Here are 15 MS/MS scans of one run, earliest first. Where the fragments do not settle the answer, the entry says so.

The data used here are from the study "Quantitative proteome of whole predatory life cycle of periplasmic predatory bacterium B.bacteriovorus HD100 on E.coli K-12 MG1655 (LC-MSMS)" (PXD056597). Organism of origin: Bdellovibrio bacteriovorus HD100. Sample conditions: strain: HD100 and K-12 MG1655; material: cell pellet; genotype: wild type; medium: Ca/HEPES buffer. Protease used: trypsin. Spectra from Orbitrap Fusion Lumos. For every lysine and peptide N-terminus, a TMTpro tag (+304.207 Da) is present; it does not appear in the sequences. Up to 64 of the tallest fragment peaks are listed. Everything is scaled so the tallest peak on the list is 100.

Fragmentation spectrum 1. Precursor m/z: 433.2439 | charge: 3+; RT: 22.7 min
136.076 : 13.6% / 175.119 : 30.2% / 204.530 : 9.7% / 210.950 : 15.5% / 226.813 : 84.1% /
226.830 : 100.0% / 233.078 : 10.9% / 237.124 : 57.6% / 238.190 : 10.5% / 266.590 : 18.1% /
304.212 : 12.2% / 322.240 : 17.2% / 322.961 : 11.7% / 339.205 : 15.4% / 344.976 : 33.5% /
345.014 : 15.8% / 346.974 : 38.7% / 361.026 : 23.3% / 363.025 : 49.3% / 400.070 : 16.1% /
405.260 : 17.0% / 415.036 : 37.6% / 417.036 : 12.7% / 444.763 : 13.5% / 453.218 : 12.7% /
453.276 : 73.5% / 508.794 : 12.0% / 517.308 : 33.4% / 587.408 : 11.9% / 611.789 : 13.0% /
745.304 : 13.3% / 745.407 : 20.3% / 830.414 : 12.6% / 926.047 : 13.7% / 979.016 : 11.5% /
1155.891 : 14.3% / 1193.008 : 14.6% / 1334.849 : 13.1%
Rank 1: no reliable match

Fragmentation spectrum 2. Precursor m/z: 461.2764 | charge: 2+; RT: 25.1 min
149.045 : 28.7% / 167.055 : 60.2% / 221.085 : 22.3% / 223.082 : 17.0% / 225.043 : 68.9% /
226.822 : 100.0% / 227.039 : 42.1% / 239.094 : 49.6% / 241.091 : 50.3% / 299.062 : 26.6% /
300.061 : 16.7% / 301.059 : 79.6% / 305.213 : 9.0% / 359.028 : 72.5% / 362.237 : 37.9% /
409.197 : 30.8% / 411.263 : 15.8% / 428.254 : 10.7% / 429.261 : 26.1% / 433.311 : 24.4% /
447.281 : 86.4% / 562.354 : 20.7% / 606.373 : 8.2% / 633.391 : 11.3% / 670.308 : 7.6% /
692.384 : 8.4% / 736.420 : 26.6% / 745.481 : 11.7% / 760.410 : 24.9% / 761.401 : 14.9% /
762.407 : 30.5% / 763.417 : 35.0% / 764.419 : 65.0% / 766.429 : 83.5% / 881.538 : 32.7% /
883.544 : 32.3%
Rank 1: unidentified

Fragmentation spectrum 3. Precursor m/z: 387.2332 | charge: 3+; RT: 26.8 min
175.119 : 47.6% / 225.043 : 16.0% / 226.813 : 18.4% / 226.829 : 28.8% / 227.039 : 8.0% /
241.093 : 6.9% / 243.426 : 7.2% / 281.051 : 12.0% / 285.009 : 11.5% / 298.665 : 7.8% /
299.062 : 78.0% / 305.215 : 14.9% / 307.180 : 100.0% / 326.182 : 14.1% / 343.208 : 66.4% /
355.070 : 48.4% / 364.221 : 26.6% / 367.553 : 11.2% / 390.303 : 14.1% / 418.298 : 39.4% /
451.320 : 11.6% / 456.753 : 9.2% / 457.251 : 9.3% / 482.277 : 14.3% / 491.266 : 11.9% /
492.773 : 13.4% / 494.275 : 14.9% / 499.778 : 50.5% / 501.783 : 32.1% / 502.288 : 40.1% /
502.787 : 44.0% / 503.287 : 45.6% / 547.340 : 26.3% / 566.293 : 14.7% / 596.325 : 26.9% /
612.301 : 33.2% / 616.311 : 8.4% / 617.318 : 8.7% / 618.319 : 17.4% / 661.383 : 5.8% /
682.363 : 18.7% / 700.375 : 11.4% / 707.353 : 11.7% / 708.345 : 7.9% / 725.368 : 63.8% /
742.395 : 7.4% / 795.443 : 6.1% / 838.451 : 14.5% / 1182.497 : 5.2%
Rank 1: IENRPAR
Confidence: 0.80
Lower-ranked matches: something else (confidence 0.20)
Annotation: y5^2 = 307.180 | y3 = 343.208 | y6-17 = 725.368 | y1 = 175.119 | b1 = 418.298 | y5-17 = 596.325 | b2 = 547.340 | intact tag = 305.215 | y3-17 = 326.182 | a1 = 390.303 | y5-17^2 = 298.665 | y6 = 742.395 | b3 = 661.383

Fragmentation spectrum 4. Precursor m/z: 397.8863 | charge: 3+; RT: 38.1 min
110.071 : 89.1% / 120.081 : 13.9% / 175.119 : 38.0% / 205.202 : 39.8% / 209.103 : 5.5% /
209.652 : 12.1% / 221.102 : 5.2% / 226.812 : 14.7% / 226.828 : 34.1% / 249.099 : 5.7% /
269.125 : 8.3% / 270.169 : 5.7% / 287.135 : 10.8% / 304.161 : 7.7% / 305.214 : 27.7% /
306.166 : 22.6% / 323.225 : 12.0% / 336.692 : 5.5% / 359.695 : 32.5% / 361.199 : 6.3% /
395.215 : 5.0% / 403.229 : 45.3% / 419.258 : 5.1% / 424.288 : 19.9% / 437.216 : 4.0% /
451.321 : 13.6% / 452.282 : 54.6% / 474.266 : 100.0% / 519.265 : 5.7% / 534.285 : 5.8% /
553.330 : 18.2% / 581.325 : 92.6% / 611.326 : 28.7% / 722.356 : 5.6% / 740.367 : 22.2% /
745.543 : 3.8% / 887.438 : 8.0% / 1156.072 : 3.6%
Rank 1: FEHEGLR
Confidence: 0.70
Lower-ranked matches: something else (confidence 0.30)
Annotation: y4 = 474.266 | b2 = 581.325 | immonium H = 110.071 | b1 = 452.282 | y1 = 175.119 | b3^2 = 359.695 | y5 = 611.326 | intact tag = 305.214 | y5^2 = 306.166 | y6 = 740.367 | a1 = 424.288 | a2 = 553.330 | immonium F = 120.081 | y6-18 = 722.356 | int(HEGL) = 437.216

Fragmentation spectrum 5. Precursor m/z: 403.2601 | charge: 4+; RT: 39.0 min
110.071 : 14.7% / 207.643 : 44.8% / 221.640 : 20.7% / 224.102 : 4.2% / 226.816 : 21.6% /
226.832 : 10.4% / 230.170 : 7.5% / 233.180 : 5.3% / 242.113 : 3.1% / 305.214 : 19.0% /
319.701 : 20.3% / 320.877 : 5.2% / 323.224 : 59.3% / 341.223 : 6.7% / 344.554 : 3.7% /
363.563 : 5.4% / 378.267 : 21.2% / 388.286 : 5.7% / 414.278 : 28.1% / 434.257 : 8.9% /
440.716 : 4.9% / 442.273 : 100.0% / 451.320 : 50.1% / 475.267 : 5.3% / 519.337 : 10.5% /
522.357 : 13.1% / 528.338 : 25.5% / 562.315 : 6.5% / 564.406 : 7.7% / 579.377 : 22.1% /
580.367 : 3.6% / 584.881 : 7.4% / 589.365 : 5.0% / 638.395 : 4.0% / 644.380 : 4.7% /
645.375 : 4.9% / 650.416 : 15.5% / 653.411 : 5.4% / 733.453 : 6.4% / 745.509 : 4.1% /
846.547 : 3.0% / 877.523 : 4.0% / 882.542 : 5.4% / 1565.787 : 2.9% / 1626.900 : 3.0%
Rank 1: none found

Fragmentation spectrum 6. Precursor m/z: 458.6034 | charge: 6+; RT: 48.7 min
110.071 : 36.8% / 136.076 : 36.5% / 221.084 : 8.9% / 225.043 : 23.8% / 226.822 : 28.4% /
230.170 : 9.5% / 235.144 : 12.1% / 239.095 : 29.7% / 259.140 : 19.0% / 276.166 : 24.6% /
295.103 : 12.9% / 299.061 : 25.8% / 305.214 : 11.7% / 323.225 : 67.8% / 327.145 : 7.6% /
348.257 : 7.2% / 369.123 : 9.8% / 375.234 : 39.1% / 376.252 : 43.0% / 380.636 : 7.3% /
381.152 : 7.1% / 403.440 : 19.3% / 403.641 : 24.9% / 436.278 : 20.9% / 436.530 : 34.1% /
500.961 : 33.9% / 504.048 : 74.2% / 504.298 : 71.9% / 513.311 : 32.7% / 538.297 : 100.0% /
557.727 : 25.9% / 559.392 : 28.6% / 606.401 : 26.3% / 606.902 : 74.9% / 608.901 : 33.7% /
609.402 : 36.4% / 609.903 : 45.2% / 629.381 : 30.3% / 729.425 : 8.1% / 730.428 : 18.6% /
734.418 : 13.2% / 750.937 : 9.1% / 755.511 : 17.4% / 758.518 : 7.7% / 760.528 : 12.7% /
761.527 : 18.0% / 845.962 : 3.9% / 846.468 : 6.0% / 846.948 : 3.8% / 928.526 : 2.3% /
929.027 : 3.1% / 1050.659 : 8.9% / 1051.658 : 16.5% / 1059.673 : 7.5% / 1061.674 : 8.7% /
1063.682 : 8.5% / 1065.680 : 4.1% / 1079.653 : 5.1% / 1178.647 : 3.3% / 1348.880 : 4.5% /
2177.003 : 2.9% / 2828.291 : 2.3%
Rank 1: not identified

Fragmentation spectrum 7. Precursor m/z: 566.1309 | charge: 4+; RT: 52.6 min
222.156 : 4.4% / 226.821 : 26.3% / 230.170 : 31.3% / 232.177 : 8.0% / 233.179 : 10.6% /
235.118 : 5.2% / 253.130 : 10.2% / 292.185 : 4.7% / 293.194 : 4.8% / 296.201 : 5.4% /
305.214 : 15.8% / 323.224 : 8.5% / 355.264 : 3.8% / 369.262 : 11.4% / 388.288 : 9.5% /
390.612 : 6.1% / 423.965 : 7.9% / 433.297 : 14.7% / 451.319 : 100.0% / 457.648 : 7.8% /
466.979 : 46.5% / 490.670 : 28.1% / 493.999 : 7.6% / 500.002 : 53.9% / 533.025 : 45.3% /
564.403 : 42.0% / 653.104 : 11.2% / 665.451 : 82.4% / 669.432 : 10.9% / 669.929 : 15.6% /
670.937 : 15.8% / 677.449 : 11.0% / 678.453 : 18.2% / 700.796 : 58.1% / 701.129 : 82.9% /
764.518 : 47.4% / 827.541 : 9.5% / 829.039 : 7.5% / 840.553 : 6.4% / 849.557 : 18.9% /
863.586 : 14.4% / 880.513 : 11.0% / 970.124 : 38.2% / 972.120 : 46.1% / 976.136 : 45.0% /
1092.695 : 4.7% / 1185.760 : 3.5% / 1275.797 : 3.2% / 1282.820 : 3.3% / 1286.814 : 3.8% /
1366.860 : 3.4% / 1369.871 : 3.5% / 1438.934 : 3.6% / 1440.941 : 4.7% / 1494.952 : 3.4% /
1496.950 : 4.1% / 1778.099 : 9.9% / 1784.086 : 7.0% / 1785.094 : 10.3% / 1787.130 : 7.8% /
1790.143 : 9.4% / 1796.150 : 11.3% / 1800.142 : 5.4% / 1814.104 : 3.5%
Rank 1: KKQTVVTIK
Confidence: 0.98
Monoisotopic mass: 2260.4989 Da; Intensity explained: 43%; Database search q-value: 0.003
Annotation: y1 = 451.319 | y3 = 665.451 | b5^3 = 500.002 | y4 = 764.518 | b4^3 = 466.979 | b6^3 = 533.025 | y2 = 564.403 | b7^2 = 849.557 | intact tag = 305.214 | b3^3 = 433.297 | y5 = 863.586 | b1^2 = 369.262 | b7-18^2 = 840.553 | b2^3 = 390.612 | y7 = 1092.695

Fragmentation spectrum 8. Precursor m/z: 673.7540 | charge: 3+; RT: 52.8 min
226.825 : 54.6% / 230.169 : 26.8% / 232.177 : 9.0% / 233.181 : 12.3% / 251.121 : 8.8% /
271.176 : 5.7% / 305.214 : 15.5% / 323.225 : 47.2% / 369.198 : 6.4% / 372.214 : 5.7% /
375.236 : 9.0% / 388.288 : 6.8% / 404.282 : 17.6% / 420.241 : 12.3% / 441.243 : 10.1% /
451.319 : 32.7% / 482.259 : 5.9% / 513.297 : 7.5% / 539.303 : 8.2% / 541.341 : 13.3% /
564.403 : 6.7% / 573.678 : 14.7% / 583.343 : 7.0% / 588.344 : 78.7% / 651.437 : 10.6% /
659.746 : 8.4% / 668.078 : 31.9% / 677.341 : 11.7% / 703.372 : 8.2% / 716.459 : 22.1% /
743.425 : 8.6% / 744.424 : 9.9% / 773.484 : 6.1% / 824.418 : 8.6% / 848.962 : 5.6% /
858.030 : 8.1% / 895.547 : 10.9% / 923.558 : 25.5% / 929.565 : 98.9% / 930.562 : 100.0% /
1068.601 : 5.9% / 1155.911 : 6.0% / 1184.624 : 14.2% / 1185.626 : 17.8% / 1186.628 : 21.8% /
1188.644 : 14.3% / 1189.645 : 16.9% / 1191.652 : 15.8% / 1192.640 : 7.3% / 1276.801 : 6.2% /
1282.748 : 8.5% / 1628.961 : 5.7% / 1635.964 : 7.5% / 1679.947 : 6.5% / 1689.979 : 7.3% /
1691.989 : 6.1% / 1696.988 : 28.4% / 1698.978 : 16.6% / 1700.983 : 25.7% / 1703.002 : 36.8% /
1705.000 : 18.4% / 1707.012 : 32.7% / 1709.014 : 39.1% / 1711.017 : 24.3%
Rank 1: KFKDNVLSR
Confidence: 0.75
Lower-ranked matches: something else (confidence 0.25)
Annotation: y5 = 588.344 | parent-17^3 = 668.078 | b4^2 = 716.459 | intact tag = 305.214 | y3 = 375.236 | y8 = 1282.748 | y6 = 703.372 | b5^2 = 773.484

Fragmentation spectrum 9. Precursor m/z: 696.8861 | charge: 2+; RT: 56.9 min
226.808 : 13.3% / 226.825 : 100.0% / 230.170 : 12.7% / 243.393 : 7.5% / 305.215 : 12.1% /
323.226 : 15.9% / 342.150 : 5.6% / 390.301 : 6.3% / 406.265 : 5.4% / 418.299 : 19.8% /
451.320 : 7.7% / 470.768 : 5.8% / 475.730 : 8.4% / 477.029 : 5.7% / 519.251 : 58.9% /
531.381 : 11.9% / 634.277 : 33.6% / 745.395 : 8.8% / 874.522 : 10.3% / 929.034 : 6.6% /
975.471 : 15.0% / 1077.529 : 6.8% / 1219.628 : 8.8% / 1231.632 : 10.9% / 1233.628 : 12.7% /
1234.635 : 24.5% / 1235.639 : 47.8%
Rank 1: IIIDDSGAER
Confidence: 0.80
Lower-ranked matches: something else (confidence 0.20)
Annotation: y5 = 519.251 | y6 = 634.277 | b1 = 418.299 | y9 = 975.471 | intact tag = 305.215 | b2 = 531.381 | b5 = 874.522 | a1 = 390.301

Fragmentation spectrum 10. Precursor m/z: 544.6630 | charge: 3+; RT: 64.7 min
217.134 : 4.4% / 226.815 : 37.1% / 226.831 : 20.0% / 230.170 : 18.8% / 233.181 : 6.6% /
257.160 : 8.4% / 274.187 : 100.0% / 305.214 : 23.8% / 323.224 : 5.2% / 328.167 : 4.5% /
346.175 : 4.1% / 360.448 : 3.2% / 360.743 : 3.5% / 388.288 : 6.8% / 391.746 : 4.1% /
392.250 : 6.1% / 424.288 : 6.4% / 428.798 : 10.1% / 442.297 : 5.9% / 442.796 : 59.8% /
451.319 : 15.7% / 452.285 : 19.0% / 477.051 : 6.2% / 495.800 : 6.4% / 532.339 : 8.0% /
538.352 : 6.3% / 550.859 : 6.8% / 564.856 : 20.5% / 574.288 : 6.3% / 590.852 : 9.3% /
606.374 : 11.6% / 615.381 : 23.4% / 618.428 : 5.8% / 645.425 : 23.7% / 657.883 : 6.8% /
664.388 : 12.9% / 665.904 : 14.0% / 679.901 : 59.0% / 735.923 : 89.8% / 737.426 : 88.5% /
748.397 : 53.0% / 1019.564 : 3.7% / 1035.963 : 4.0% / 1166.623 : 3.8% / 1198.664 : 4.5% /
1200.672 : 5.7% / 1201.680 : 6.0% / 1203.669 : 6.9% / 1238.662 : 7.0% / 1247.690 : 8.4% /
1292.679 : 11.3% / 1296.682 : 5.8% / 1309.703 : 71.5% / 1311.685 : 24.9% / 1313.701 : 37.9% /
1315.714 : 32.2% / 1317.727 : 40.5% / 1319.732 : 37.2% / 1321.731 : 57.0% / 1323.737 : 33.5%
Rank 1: FKPFTEVR
Confidence: 0.65
Lower-ranked matches: something else (confidence 0.35)
Annotation: y2 = 274.187 | b2^2 = 442.796 | b6^2 = 679.901 | y6 = 748.397 | intact tag = 305.214 | b5^2 = 615.381 | b4^2 = 564.856 | b1 = 452.285 | b5-18^2 = 606.374 | y7^2 = 590.852 | y2-17 = 257.160 | a1 = 424.288 | int(PFTEV) = 574.288 | int(PFT-18) = 328.167 | int(PFT) = 346.175

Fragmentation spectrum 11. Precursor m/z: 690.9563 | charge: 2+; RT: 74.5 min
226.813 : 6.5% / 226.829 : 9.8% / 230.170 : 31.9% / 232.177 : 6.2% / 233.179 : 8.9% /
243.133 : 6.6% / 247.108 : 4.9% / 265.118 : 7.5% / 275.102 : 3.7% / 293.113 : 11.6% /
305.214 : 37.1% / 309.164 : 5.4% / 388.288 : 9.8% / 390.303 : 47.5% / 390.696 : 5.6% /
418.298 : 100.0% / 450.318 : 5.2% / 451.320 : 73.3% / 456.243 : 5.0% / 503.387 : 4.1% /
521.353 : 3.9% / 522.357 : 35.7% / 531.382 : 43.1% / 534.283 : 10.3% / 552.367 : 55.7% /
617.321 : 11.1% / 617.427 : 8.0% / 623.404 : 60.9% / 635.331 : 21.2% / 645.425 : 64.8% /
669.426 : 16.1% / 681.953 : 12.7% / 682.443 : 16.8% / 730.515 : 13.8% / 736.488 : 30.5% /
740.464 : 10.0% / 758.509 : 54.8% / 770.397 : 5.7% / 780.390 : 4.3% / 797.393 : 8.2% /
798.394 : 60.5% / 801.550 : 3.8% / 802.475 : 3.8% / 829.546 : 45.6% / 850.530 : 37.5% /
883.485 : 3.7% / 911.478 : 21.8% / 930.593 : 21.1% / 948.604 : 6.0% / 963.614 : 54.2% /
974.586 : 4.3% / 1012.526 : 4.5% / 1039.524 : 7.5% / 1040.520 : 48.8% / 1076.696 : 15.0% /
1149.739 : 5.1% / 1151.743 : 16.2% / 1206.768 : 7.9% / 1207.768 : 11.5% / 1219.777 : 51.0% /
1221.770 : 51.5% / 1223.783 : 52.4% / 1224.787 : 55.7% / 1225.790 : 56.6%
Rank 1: ILNLATK
Confidence: 0.90
Monoisotopic mass: 1379.8997 Da; Intensity explained: 52%; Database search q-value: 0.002
Annotation: b1 = 418.298 | y1 = 451.320 | b3 = 645.425 | y3 = 623.404 | y2 = 552.367 | b4 = 758.509 | y6 = 963.614 | a1 = 390.303 | b5 = 829.546 | b2 = 531.382 | y5 = 850.530 | intact tag = 305.214 | y4 = 736.488 | b6 = 930.593 | parent-17^2 = 682.443 | a4 = 730.515 | parent-18^2 = 681.953 | a3 = 617.427 | a2 = 503.387 | a5 = 801.550
Probably mixed in: NDTYLEYEAFAK [z=3] - y2 = 522.357 | b2 = 534.283 | b3 = 635.331 | y3 = 669.426 | y4 = 740.464 | b4 = 798.394 | b5 = 911.478 | b6 = 1040.520

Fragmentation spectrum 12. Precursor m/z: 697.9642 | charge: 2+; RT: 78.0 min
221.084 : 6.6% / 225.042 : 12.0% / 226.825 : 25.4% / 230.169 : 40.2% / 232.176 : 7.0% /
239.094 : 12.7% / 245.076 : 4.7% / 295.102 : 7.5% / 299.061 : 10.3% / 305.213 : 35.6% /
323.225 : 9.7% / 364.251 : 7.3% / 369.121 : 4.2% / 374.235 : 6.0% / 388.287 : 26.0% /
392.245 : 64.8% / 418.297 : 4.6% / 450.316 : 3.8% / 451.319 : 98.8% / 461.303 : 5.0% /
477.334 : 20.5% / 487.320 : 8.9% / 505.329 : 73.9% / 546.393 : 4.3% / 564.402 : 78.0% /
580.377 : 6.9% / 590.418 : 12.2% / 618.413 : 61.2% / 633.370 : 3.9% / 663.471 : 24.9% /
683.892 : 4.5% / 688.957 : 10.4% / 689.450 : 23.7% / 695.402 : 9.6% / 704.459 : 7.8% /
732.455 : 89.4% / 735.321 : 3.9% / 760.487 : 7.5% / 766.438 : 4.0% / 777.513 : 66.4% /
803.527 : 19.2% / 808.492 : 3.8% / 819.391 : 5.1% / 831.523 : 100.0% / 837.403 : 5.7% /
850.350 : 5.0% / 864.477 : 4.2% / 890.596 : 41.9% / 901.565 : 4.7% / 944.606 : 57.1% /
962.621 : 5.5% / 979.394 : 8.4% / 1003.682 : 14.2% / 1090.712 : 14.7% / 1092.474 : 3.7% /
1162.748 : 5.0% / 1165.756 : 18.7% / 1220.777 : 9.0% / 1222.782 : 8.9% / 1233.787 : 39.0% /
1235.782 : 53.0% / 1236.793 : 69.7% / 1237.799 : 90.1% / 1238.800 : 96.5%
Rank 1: SIINVLK
Confidence: 0.90
Monoisotopic mass: 1393.9154 Da; Intensity explained: 58%; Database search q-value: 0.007
Annotation: b5 = 831.523 | y1 = 451.319 | b4 = 732.455 | y2 = 564.402 | b2 = 505.329 | y4 = 777.513 | b1 = 392.245 | b3 = 618.413 | b6 = 944.606 | y5 = 890.596 | intact tag = 305.213 | y3 = 663.471 | parent-17^2 = 689.450 | a2 = 477.334 | a5 = 803.527 | y6 = 1003.682 | a3 = 590.418 | parent-18^2 = 688.957 | b2-18 = 487.320 | a4 = 704.459 | y4-17 = 760.487 | a1 = 364.251 | y2-18 = 546.393

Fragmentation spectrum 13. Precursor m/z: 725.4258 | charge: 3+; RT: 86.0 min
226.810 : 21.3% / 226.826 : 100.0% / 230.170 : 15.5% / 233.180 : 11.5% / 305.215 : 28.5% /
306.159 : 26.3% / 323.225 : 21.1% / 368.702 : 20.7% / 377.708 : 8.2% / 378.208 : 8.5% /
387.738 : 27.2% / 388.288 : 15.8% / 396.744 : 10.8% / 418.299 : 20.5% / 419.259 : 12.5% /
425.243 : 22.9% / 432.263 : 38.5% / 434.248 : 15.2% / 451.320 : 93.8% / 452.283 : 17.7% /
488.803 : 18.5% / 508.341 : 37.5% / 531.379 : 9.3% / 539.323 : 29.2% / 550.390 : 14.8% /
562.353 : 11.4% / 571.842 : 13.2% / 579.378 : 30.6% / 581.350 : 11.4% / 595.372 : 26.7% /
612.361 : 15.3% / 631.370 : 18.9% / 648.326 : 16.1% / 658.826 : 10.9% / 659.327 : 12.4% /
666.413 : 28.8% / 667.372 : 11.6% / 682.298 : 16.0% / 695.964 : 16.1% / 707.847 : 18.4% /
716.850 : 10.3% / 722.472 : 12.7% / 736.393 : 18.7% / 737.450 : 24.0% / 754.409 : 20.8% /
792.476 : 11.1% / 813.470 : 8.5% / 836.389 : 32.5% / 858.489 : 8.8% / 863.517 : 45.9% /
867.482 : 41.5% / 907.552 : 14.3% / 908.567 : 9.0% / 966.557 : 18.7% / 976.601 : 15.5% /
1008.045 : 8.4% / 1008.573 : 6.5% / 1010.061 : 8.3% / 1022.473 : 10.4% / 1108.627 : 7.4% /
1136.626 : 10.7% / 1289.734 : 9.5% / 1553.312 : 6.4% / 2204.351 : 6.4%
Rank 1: FSQSLVSTITNLQK
Confidence: 0.99
Monoisotopic mass: 2173.2604 Da; Intensity explained: 25%; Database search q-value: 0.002
Annotation: y1 = 451.320 | b5 = 867.482 | y2 = 579.378 | intact tag = 305.215 | b4 = 754.409 | b6 = 966.557 | b4-18 = 736.393 | b1 = 452.283 | y5 = 907.552 | b3 = 667.372 | y2-17 = 562.353 | b8-18 = 1136.626

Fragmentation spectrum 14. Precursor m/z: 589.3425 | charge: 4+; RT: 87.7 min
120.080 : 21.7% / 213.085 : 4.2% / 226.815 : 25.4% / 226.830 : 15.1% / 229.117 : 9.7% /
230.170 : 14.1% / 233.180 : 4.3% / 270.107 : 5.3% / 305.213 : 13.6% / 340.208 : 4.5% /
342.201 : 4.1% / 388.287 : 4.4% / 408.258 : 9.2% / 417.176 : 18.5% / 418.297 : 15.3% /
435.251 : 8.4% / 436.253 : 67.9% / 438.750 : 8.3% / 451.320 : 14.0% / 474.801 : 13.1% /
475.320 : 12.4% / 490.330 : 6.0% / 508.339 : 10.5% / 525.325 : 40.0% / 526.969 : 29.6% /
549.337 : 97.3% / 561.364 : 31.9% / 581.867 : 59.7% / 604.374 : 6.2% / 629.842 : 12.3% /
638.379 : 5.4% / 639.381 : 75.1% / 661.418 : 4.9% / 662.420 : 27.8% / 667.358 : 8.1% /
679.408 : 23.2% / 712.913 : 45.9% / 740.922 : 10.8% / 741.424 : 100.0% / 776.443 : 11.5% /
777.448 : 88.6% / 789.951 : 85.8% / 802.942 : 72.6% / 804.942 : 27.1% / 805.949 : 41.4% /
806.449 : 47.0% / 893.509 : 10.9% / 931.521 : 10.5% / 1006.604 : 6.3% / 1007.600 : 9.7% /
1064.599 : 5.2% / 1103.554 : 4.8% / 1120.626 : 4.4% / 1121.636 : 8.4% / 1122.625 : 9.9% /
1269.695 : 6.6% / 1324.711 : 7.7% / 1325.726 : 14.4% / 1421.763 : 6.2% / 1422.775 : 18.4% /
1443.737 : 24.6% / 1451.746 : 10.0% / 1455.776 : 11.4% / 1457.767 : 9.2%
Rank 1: MILDPGFNLTLRPMK
Confidence: 0.98
Monoisotopic mass: 2353.3511 Da; Intensity explained: 36%; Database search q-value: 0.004
Annotation: b2 = 549.337 | b4 = 777.448 | b1 = 436.253 | y7^2 = 581.867 | y6^2 = 525.325 | b3 = 662.420 | y3 = 679.408 | immonium F = 120.080 | int(DPGF) = 417.176 | y1 = 451.320 | intact tag = 305.213 | y5^2 = 474.801 | b6 = 931.521 | a1 = 408.258 | int(DPG) = 270.107 | y3^2 = 340.208 | int(ILD) = 342.201

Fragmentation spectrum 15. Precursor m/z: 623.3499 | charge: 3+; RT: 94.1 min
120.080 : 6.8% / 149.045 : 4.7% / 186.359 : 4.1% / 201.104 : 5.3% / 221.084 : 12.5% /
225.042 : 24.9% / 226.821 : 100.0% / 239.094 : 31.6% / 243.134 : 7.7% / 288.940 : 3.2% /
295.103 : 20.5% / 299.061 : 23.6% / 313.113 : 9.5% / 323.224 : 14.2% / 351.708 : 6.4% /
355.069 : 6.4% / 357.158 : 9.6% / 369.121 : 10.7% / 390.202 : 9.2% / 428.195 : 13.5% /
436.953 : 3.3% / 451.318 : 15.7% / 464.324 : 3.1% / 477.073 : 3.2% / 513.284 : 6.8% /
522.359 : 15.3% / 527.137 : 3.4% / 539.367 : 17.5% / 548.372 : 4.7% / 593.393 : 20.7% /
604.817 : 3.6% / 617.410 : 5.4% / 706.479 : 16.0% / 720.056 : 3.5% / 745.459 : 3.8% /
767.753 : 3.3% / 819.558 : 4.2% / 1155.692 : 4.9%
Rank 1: not identified